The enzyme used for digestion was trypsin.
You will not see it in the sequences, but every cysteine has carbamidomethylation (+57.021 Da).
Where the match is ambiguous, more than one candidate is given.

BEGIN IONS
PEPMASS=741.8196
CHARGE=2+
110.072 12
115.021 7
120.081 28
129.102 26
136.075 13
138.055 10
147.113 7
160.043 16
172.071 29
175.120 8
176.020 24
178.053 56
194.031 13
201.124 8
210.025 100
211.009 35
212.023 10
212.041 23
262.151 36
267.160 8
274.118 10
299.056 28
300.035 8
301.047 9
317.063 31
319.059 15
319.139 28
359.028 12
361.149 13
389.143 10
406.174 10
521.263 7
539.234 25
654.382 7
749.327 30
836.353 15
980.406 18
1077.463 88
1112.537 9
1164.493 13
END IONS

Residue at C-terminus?
R, that is, arginine.

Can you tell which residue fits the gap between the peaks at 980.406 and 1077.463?
The residue matching the gap of 97.057 is proline (P), residue mass 97.053.

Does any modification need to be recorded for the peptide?
No modifications to list.

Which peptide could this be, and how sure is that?
GNFSPGSSPSGMDSR
P(correct): 99%

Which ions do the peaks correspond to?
{"175.120": "y1", "262.151": "y2", "749.327": "y7", "836.353": "y8", "980.406": "y10", "1077.463": "y11", "539.234": "y11 2+", "1164.493": "y12", "172.071": "b2", "319.139": "b3", "406.174": "b4", "389.143": "b4-NH3", "120.081": "immonium F"}